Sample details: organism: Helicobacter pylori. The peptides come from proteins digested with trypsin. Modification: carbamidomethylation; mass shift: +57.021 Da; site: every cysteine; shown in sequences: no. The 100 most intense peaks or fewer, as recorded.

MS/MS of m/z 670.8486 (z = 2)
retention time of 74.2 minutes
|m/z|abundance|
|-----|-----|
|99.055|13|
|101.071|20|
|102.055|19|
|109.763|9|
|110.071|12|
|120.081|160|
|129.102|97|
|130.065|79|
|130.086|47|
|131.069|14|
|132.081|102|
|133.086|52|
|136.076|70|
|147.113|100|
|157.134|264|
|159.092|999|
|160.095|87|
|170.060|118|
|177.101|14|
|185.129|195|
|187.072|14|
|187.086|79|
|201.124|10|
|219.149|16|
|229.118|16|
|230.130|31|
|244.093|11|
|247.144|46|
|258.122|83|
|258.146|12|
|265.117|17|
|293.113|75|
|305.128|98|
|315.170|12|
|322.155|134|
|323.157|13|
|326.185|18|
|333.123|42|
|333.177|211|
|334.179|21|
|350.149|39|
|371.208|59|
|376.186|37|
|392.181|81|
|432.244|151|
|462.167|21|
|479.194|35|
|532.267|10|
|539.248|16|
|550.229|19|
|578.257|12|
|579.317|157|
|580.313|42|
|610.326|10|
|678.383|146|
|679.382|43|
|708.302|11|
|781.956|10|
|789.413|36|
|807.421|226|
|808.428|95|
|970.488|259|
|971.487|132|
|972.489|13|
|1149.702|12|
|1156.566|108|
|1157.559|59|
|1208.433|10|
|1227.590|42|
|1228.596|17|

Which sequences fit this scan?
  IAWYEVFVGEK, 99%

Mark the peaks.
immonium W (159.092), a2 (157.134), y8 (970.488), y7 (807.421), y3 (333.177), b2 (185.129), immonium F (120.081), y5 (579.317), y4 (432.244), y6 (678.383), WY-CO internal (322.155), y8 13C (971.487), y9 (1156.566), y1 (147.113), y1-H2O (129.102), y7 13C (808.428), immonium W 13C (160.095), AW internal (258.122), YEV internal (392.181), YE internal (293.113), immonium Y (136.076), b3 (371.208), y9 13C (1157.559), y1-NH3 (130.086), VF internal (247.144), y6 13C (679.382), WY internal (350.149), EVF internal (376.186), y7-H2O (789.413), WYE internal (479.194), AW-CO internal (230.130), y3 13C (334.179), immonium E (102.055), AWYE internal (550.229), YE-CO internal (265.117), VF-CO internal (219.149), YEVF internal (539.248), EV internal (229.118), GE internal (187.072), WY-CO internal 13C (323.157), y8 13C2 (972.489), y2-H2O (258.146), WYEV internal (578.257), y3-H2O (315.170), EV-CO internal (201.124)